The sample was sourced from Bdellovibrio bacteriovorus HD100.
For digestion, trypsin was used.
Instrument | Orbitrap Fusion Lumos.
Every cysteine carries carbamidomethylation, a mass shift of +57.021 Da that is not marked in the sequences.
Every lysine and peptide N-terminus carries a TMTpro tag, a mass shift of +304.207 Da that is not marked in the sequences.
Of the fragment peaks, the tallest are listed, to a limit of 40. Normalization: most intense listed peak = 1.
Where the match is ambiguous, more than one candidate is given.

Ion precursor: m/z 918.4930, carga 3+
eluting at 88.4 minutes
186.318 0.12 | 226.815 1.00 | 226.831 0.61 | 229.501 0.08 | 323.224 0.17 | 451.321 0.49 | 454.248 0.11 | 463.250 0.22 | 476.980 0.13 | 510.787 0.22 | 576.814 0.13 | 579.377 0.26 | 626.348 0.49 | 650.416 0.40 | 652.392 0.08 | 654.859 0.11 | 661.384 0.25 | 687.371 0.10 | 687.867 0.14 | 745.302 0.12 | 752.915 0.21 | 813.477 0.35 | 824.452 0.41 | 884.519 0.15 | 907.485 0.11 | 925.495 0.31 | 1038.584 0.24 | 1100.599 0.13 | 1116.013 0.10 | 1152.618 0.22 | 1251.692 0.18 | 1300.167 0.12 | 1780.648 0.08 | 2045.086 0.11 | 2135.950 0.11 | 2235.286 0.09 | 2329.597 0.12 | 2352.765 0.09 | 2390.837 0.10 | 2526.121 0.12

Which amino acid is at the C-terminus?
Lysine [K].

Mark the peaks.
451.321 [y1]; 579.377 [y2]; 650.416 [y3]; 813.477 [y4]; 884.519 [y5]; 1100.599 [y7]; 661.384 [b3]; 824.452 [b4]; 925.495 [b5]; 1038.584 [b6]; 1152.618 [b7]; 1251.692 [b8]; 907.485 [b5-H2O]

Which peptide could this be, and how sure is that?
DQLYTLNVGTLMSEAYAQK 0.99

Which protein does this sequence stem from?
Adventurous gliding motility protein U (agmU, Q6MMZ1), residues 1136 to 1154.